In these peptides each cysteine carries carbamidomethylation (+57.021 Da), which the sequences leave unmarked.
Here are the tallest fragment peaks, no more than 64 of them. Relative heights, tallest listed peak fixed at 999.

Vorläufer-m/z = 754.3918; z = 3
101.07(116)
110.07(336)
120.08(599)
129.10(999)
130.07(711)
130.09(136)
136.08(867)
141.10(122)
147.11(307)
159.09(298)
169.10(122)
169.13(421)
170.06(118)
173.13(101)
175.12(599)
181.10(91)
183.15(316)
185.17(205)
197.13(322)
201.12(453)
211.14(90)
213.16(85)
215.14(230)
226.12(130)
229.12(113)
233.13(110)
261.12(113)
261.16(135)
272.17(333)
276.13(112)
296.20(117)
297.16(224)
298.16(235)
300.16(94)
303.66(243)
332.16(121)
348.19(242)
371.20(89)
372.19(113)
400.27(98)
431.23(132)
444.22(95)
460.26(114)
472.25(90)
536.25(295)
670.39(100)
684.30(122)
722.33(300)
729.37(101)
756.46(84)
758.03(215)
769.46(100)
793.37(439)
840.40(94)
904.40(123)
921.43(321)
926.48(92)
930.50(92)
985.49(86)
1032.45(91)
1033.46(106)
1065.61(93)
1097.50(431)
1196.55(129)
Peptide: VPYAKPIPAQFQQAWM[+15.9949]QNK
Posterior probability: 0.99
Calculated monoisotopic mass: 2260.1463 Da | Explained intensity: 53% | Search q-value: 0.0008 | Organism: Homo sapiens | Neutral mass: 2260.154 Da
Fragment matches: 101.07 [imm(Q)], 120.08 [imm(F)], 129.10 [y1-H2O], 130.09 [y1-NH3], 136.08 [imm(Y)], 147.11 [y1], 159.09 [imm(W)], 169.13 [a2], 197.13 [b2], 261.16 [y2], 297.16 [int. PAQ], 332.16 [int. PYA], 371.20 [y3-H2O], 372.19 [y3-NH3], 431.23 [b4], 444.22 [int. PAQF], 460.26 [int. PYAK], 472.25 [y4-CH4SO], 536.25 [y4], 670.39 [int. PYAKPI], 722.33 [y5], 729.37 [y6-CH4SO], 769.46 [b7], 793.37 [y6], 904.40 [y7-NH3], 921.43 [y7], 985.49 [y8-CH4SO], 1032.45 [y8-NH3], 1033.46 [y8-NH3 isotope], 1065.61 [b10], 1196.55 [y9]

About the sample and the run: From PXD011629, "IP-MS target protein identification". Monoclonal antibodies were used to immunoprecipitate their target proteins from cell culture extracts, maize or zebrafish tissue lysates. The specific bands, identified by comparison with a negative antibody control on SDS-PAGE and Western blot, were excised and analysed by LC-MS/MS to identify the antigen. The sample: material: SDS-PAGE gel band of immunoprecipitate; treatment: immunoprecipitation with monoclonal antibody; extract: antibody pull-down, in-gel digest. The peptides result from digestion with trypsin. Which fragmentation method? HCD.